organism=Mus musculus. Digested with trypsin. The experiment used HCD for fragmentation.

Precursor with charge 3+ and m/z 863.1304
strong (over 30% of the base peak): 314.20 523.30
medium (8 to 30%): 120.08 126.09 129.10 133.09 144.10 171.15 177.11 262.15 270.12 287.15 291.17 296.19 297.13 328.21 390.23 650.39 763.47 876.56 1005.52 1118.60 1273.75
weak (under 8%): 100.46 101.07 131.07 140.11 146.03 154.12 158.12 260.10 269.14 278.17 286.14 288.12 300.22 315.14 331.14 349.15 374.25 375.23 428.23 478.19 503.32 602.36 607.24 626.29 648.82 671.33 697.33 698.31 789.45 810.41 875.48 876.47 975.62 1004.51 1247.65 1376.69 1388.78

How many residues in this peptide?
Number of residues: 23.

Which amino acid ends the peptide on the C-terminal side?
The residue is lysine (K).

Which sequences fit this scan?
{"QWLTDALKENDPSNVLLFLVGSK": "99%"}

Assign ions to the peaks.
101.07 → a1
120.08 → imm. F
129.10 → y1-H2O
287.15 → a2
288.12 → internal-TDA
291.17 → y3
297.13 → b2-H2O
315.14 → b2
374.25 → internal-LLF
390.23 → y4
428.23 → b3
503.32 → y5
626.29 → b5-H2O
648.82 → b11-H2O^2
650.39 → y6
697.33 → b6-H2O
698.31 → b6-NH3
763.47 → y7
810.41 → b7-H2O
876.56 → y8
975.62 → y9
1273.75 → y12
1388.78 → y13

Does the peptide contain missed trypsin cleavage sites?
Total missed: 1 (after K8).

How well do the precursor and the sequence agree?
Referenced to the computed m/z of 863.1304, the error is 0.0 ppm.